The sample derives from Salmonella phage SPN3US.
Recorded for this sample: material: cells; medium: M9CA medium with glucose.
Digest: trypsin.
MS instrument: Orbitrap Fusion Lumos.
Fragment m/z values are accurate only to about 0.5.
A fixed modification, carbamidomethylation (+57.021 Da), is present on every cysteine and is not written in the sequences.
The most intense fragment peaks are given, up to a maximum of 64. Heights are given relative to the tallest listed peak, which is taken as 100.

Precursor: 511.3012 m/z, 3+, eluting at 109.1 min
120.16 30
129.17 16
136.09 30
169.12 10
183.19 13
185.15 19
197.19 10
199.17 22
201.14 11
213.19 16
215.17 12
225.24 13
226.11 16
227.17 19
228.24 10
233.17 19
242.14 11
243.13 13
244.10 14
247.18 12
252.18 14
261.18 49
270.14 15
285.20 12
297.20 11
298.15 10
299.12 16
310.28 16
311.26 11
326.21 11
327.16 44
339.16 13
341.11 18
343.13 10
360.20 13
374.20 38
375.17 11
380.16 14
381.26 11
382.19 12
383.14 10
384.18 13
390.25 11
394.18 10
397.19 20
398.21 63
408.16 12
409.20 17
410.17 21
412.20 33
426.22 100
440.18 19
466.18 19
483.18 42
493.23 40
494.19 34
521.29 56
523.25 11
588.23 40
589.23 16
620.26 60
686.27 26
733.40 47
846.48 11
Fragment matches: y(2) +NK (261.18); y(3) +L (374.20); y(4) +F (521.29); y(5) +V (620.26); y(6) +I (733.40); y(7) +I (846.48); b(2) +(ac)-QV (270.14); b(3) +G (327.16); b(4) +V (426.22); b(5) +P (523.25); b(6) +Y (686.27); y(2)-H2O (243.13); y(2)-NH3 (244.10); b(4)-H2O (408.16); b(4)-NH3 (409.20); a(2) (242.14); a(3) (299.12); imm F (120.16); imm Y (136.09); y(3) M+1 (375.17)
Ranked matches: {"(ac)-QVGVPYIIVFLNK": "strong, 90%"}
Mods: acetylation on the N-terminus | Mass error: +0.5 ppm | Backbone bonds with an ion: 10 of 12 | Stretches of unproven order: Q1-V2, N12-K13